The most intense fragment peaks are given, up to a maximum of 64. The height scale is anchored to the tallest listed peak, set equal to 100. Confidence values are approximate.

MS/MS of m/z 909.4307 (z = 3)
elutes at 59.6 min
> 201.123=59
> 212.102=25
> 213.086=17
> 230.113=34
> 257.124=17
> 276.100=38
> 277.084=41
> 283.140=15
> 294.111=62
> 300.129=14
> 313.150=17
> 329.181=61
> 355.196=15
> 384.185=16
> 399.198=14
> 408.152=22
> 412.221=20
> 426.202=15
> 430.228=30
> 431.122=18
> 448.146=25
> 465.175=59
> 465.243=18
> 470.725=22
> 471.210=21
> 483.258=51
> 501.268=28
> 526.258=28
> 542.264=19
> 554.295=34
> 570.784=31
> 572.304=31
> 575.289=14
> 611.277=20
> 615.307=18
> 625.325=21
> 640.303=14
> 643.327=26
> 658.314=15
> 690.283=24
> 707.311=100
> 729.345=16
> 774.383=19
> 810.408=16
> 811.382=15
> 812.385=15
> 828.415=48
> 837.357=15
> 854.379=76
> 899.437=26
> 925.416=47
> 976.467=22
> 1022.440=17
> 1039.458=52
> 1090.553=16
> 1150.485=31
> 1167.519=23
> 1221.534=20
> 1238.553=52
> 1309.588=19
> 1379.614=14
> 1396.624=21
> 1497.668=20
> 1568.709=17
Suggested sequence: TVQTAAANAASTAATSAAQNAFK(+114.04)GNQM(+15.99)
Probability correct: 99%
Precursor error: -0.8 ppm | Intensity explained: 72% | Bonds covered: 19 of 26 | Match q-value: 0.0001 | From protein: Secretory carrier-associated membrane protein 1 (Scamp1, Q8K021) | Position in protein: 312-338 | Stretches of unproven order: T1-V2, A7-A9, A10-A13, Q26-M27
Annotated peaks: 707.311 y(5), 854.379 y(6), 294.111 y(2), 329.181 b(3), 201.123 b(2), 465.175 y(4), 1238.553 y(10), 1039.458 y(8), 483.258 b(5)-H2O, 828.415 b(9), 925.416 y(7), 277.084 y(2)-NH3, 276.100 y(2)-H2O, 230.113 y(2)-CH4SO, 554.295 b(6)-H2O, 572.304 b(6), 1150.485 y(9)-NH3, 430.228 b(4), 501.268 b(5), 448.146 y(4)-NH3, 690.283 y(5)-NH3, 1167.519 y(9), 408.152 y(3), 625.325 b(7)-H2O, 1396.624 y(12), 1497.668 y(13), 412.221 b(4)-H2O, 1221.534 y(10)-NH3, 1309.588 y(11), 542.264 K(+114.04)GNQ internal, 1568.709 y(14), 1022.440 y(8)-NH3, 257.124 AAN internal, 810.408 b(9)-H2O, 837.357 y(6)-NH3, 575.289 NAFK(+114.04) internal, 300.129 GNQ internal

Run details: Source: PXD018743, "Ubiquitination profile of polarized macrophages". Sample source (organism): Mus musculus. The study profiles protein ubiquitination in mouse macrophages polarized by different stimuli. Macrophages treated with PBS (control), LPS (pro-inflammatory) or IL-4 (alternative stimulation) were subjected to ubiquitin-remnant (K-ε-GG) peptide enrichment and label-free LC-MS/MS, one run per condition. Enzymatic digestion was performed using trypsin. Spectra were recorded on Q Exactive using HCD fragmentation.